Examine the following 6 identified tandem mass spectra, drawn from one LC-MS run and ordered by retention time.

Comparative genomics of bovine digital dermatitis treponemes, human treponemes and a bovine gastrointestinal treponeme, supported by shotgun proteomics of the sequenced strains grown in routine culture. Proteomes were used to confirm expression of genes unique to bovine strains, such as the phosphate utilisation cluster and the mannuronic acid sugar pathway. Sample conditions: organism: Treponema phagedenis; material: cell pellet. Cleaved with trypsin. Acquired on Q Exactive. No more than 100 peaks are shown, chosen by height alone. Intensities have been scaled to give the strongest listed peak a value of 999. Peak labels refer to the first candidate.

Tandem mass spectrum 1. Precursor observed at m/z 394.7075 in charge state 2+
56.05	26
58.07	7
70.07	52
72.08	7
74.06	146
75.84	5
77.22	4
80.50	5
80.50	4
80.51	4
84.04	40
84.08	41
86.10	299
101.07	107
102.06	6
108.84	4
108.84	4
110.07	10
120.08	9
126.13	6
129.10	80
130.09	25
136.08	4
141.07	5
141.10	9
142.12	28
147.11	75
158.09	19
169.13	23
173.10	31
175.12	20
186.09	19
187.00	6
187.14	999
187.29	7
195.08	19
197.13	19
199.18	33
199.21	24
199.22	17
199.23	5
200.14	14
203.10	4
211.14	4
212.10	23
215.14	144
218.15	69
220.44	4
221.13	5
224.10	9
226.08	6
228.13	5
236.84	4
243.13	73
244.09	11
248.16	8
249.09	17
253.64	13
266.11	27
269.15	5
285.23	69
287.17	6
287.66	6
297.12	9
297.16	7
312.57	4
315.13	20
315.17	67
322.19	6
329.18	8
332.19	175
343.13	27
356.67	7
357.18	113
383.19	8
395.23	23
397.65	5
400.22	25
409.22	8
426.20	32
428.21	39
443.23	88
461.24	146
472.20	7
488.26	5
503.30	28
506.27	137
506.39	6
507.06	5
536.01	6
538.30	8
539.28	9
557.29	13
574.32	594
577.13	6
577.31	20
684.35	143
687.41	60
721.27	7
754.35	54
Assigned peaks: 70.07 -> immonium P, 120.08 -> immonium F, 158.09 -> y1-NH3, 175.12 -> y1, 195.08 -> b2-NH3, 212.10 -> b2, 253.64 -> y4++, 266.11 -> b3-NH3, 322.19 -> y2, 409.22 -> y3, 488.26 -> y4-H2O, 506.27 -> y4, 577.31 -> y5
Candidate sequences:
- NPAPSFR (probable)
Probably mixed in: TLLENAK [z=2] - 147.11 -> y1, 215.14 -> b2, 218.15 -> y2, 332.19 -> y3, 461.24 -> y4, 574.32 -> y5, 687.41 -> y6

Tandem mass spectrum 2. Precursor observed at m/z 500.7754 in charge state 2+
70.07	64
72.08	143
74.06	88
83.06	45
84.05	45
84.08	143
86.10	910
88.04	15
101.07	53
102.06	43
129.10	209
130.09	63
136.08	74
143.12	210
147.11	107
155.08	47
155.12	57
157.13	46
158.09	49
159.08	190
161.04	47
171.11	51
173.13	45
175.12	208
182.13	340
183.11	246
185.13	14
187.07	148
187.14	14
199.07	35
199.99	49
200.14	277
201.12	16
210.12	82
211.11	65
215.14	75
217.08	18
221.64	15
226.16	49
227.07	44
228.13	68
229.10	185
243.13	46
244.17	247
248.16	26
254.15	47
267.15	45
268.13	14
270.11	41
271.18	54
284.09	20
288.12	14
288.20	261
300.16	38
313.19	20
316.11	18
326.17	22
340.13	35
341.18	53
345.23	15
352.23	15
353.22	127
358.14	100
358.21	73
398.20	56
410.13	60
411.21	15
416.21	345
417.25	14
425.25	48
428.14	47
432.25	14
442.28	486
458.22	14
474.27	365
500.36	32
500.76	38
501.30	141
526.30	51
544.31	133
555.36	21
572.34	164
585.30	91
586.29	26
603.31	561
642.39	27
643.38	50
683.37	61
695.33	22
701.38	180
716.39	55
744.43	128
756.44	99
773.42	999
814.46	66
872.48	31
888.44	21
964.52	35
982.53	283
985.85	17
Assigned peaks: 72.08 -> immonium V, 84.05 -> immonium E-H2O, 86.10 -> immonium L/I, 101.07 -> a1, 102.06 -> immonium E, 143.12 -> internal GI-CO, 158.09 -> y1-NH3, 159.08 -> internal EG-CO, 171.11 -> internal GI, 175.12 -> y1, 187.07 -> internal EG, 200.14 -> a2, 210.12 -> b2-H2O, 211.11 -> b2-NH3, 215.14 -> internal IE-CO, 228.13 -> b2, 243.13 -> internal IE, 267.15 -> b3-H2O, 268.13 -> b3-NH3, 271.18 -> y2-NH3, 288.20 -> y2, 300.16 -> internal GIE, 316.11 -> internal EGE, 417.25 -> y3, 474.27 -> y4, 585.30 -> y5-H2O, 603.31 -> y5, 695.33 -> b7-H2O, 716.39 -> y6, 773.42 -> y7, 872.48 -> y8
Candidate sequences:
- QVGIEGELR (confident)

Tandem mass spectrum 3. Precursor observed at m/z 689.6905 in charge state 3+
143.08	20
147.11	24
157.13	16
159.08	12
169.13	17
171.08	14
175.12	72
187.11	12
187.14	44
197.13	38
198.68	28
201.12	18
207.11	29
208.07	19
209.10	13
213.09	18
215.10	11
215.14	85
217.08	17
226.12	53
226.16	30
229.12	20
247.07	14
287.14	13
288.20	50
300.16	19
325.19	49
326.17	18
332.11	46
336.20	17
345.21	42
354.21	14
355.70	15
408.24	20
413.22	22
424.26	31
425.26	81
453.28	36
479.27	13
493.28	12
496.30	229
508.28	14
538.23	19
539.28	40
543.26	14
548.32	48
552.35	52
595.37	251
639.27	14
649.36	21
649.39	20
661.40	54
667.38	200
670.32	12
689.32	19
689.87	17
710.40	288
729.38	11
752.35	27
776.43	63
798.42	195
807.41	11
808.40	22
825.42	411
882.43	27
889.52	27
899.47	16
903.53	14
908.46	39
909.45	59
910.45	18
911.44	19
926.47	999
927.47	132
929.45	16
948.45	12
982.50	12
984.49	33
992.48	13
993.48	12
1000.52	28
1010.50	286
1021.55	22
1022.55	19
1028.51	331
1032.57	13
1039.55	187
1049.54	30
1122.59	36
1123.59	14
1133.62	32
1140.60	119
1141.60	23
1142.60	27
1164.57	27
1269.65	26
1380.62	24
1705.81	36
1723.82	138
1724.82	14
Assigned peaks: 175.12 -> y1, 187.11 -> internal VD-CO, 187.14 -> internal TL-CO, 197.13 -> internal TL-H2O, 209.10 -> internal AH, 215.10 -> internal VD, 215.14 -> internal TL, 217.08 -> internal TD, 226.12 -> internal PQ, 226.16 -> b2, 247.07 -> internal DM, 288.20 -> y2, 325.19 -> b6-H2O++, 332.11 -> internal TDD, 336.20 -> b3-H2O, 354.21 -> b3, 355.70 -> y6++, 408.24 -> y3-NH3, 413.22 -> y7++, 424.26 -> internal PQVV, 425.26 -> y3, 453.28 -> b4, 479.27 -> y4-NH3, 496.30 -> y4, 539.28 -> internal PQVVD, 552.35 -> b5, 595.37 -> y5, 649.36 -> b6-H2O, 667.38 -> b6, 670.32 -> internal PQVVDM, 710.40 -> y6, 798.42 -> b7, 807.41 -> y7-H2O, 808.40 -> y7-NH3, 825.42 -> y7, 908.46 -> y8-H2O, 909.45 -> b8-H2O, 926.47 -> y8, 927.47 -> y8 isotope, 1000.52 -> a9, 1010.50 -> b9-H2O, 1021.55 -> y9-H2O, 1022.55 -> y9-H2O isotope, 1028.51 -> b9, 1039.55 -> y9, 1122.59 -> y10-H2O, 1123.59 -> y10-H2O isotope, 1140.60 -> y10, 1141.60 -> y10 isotope, 1142.60 -> y10 2nd isotope, 1269.65 -> y11
Candidate sequences:
- KPQVVDMETLTDDVAHIR (confident)

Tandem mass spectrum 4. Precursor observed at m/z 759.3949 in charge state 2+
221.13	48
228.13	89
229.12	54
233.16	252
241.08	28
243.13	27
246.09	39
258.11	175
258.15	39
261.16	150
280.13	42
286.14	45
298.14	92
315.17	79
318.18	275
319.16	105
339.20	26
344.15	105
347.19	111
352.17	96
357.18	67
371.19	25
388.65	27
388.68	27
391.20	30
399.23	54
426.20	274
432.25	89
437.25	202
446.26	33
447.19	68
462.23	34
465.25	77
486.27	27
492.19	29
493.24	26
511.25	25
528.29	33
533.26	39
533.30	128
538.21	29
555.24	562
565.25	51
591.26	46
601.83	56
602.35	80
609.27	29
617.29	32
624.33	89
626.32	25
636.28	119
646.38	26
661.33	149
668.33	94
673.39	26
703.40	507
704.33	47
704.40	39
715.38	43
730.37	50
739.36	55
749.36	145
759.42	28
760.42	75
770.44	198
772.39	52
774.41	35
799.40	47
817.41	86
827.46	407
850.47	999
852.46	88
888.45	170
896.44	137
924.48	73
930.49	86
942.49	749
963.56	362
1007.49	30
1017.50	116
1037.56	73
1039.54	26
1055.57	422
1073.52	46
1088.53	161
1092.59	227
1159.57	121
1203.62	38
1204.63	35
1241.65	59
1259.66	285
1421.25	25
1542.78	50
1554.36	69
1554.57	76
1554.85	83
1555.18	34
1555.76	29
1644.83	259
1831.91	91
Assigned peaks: 258.15 -> y2-H2O, 280.13 -> b3-H2O, 298.14 -> b3, 315.17 -> internal SVQ, 318.18 -> internal IFG, 347.19 -> y3, 357.18 -> internal VQE, 371.19 -> internal QEI, 426.20 -> b4, 446.26 -> y4, 538.21 -> b5-NH3, 555.24 -> b5, 601.83 -> y11-H2O++, 646.38 -> y6, 668.33 -> b6, 703.40 -> y7, 704.40 -> y7 isotope, 850.47 -> y8, 963.56 -> y9, 1092.59 -> y10, 1203.62 -> y11-NH3, 1204.63 -> y11-NH3 isotope
Candidate sequences:
- (-17.03)-QSVQEIFGLSVAEK (confident)
Probably mixed in: MNYTVIGLDIAAENLQAAESR [z=3] - 246.09 -> b2, 391.20 -> y3, 462.23 -> y4, 609.27 -> b5, 661.33 -> y6, 774.41 -> y7, 888.45 -> y8, 1007.49 -> b9, 1017.50 -> y9, 1088.53 -> y10, 1159.57 -> y11

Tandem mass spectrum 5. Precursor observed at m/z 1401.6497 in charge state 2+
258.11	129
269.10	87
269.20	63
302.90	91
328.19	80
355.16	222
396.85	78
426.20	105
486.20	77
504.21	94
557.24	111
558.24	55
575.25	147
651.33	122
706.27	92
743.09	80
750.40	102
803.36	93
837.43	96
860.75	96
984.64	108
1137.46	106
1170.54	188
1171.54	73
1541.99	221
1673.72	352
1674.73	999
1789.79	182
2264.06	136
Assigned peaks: 258.11 -> b3, 504.21 -> internal PQDY, 557.24 -> b6-H2O, 558.24 -> b6-H2O isotope, 575.25 -> b6, 651.33 -> y5, 706.27 -> internal PQDYSD, 750.40 -> y6, 803.36 -> b8, 837.43 -> y7, 1170.54 -> y10, 1171.54 -> y10 isotope, 1673.72 -> y14
Candidate sequences:
- ADAMSVLDVINPQDYSDMSVLDFEK (probable)

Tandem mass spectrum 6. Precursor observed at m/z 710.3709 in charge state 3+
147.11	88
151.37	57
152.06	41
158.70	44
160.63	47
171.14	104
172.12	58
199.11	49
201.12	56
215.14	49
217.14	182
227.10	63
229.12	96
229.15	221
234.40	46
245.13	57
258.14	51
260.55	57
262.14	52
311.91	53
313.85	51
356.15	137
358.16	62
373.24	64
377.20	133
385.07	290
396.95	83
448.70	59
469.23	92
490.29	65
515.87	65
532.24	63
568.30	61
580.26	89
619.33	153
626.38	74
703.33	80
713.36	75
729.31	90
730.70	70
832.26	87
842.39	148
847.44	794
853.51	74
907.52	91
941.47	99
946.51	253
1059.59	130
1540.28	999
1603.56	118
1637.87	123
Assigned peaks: 147.11 -> y1, 217.14 -> a2, 245.13 -> b2, 258.14 -> y2-H2O, 356.15 -> internal EPE, 358.16 -> internal DLE, 377.20 -> y3, 469.23 -> internal LEPE, 490.29 -> y4, 568.30 -> internal PEEIV, 619.33 -> y5, 729.31 -> b6, 842.39 -> b7, 847.44 -> y7, 941.47 -> b8, 946.51 -> y8, 1059.59 -> y9
Candidate sequences:
- MLEPEEIVELVDLELTEK (confident)